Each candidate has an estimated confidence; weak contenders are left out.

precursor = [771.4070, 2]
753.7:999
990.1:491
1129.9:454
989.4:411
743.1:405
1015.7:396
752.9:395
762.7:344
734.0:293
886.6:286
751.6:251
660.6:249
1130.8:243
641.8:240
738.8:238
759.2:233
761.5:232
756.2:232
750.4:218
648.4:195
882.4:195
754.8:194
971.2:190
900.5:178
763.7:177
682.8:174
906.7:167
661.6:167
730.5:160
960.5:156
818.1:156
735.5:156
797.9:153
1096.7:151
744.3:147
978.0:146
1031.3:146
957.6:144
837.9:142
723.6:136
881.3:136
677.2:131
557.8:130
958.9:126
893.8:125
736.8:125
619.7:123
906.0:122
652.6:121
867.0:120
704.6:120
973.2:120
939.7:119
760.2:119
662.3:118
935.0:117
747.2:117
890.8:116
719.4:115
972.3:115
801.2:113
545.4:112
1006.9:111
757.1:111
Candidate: DPSLNELLDVVAEK (0.90)
Mods: none; Monoisotopic mass: 1540.7985 Da; Precursor error: +0.6 ppm; Explained intensity: 17%; Neutral mass: 1540.799 Da
Fragment assignments: 545.4: y_5; 660.6: y_6; 762.7: parent-H2O^2; 886.6: y_8; 1015.7: y_9; 1096.7: b_10; 1129.9: y_10; 1130.8: y_10 isotope

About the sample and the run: The specimen is from Selaginella moellendorffii. Conditions of this sample: run type: fraction series; material: green tissue; extract: native protein extract, size exclusion chromatography; fraction: SEC fraction 03. Protease used: trypsin. Source instrument: Orbitrap Fusion Lumos. Fragment m/z values are accurate only to about 0.5.